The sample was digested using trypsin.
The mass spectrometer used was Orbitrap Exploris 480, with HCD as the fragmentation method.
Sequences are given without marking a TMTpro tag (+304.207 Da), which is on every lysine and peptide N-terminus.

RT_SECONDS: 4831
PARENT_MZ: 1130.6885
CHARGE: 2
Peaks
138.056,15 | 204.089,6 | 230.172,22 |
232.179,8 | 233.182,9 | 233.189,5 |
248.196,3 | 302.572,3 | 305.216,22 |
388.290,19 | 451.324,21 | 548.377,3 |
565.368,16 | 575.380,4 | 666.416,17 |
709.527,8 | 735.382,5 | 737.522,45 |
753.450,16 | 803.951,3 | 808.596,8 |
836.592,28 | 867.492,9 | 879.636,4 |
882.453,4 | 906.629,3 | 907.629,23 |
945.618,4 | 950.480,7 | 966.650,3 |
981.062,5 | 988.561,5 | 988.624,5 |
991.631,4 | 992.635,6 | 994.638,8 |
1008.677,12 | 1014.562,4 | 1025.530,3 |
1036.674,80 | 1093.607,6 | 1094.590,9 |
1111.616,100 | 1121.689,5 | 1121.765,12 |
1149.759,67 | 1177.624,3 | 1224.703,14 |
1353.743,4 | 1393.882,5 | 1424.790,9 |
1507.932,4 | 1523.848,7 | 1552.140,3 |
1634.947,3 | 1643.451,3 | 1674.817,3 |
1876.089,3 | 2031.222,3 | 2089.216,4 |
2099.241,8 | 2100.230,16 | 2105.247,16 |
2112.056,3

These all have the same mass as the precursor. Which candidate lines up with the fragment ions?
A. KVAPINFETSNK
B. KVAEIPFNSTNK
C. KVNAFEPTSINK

B
Matched fragment ions of the b and y series: 10 for A, 18 for B and 6 for C.

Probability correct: 0.99
Assigned peaks: 451.324 = y1, 565.368 = y2, 666.416 = y3, 753.450 = y4, 867.492 = y5, 1014.562 = y6, 1111.616 = y7, 1224.703 = y8, 1353.743 = y9, 1424.790 = y10, 1523.848 = y11, 737.522 = b1, 836.592 = b2, 907.629 = b3, 1036.674 = b4, 1149.759 = b5, 1393.882 = b7, 1507.932 = b8, 1093.607 = y7-H2O, 1094.590 = y7-NH3, 709.527 = a1, 808.596 = a2, 879.636 = a3, 1008.677 = a4, 1121.765 = a5, 1121.689 = precursor-H2O^2+, 305.216 = whole tag